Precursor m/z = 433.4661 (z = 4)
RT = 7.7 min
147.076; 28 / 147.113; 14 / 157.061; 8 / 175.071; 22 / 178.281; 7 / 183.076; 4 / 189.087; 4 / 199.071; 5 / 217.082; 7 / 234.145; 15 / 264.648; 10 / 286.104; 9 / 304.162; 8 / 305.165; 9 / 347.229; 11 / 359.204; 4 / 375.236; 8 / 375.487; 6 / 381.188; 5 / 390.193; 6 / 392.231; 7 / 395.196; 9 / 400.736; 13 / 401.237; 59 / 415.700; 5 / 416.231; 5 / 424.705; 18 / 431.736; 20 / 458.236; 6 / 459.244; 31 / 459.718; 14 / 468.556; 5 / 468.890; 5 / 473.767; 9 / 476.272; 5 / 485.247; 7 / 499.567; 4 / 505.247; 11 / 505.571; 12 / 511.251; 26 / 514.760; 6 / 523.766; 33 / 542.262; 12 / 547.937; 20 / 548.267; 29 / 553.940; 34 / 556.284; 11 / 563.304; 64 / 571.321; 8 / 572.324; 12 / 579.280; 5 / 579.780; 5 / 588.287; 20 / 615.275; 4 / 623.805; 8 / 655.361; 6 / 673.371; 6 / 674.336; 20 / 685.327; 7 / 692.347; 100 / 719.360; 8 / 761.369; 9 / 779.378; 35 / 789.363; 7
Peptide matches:
1. AQREAEEAEREERK, probability 0.99
PTMs: none
Theoretical neutral mass: 1729.8343 Da
Precursor mass error: +0.6 ppm
Matched intensity: 23%
Stretches of unproven order: R3-E4, A8-E9, R10-R13
Peak annotations:
  147.113 y1 +K
  359.204 y5++
  459.244 y7++ +AE
  523.766 y8++ +E
  588.287 y9++ +E
  623.805 y10++ +A
  511.251 y12+++ +RE
  553.940 y13+++ +Q
  485.247 b4
  556.284 b5 +A
  685.327 b6 +E
  514.760 y8-H2O++
  579.280 y9-H2O++
  183.076 b2-NH3
  579.780 y9-H2O++ isotope

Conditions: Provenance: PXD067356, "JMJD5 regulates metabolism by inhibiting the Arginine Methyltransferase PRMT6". Organisms in this study: Homo sapiens and Mus musculus. Experimental condition: genotype: JMJD5 catalytically dead mutant. Enzyme used for proteolysis: trypsin. MS/MS on Orbitrap Fusion Lumos, fragmentation by HCD.